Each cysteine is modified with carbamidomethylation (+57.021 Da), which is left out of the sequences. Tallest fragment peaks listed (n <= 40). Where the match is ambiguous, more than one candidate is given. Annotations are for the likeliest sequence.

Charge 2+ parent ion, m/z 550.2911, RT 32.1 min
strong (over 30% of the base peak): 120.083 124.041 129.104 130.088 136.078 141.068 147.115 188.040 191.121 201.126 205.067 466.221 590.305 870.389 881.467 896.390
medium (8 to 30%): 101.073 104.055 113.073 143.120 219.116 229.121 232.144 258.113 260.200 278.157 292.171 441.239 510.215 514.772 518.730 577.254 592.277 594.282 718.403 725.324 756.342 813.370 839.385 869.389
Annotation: imm. M at 104.055, imm. F at 120.083, y1-H2O at 129.104, y1-NH3 at 130.088, imm. Y at 136.078, y1 at 147.115, a2 at 191.121, b2 at 219.116, y7^2 at 441.239, y8^2 at 514.772, y5 at 590.305, y6 at 718.403, y7 at 881.467
First choice: AFYKPNMTK
Match confidence: high, 98%
Mods: none
Theoretical neutral mass: 1098.5532 Da
Explained intensity: 40%
Bonds covered: 5 of 8
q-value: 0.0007
Observed mass: 1098.568 Da
Probable second peptide in the scan: GM(ox)GNMQGMMK, charge 2, m/z 550.73; its peaks: b2 at 205.067, y2 at 278.157, y4 at 466.221, y5 at 594.282, y6 at 725.324, y8 at 896.390

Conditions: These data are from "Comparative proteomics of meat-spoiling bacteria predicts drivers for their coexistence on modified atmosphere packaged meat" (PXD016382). Sample details: material: bacterial cells; medium: meat simulation medium; time: exponential growth phase. Proteolysis was carried out with trypsin. Instrument: Q Exactive HF-X (fragmentation by HCD).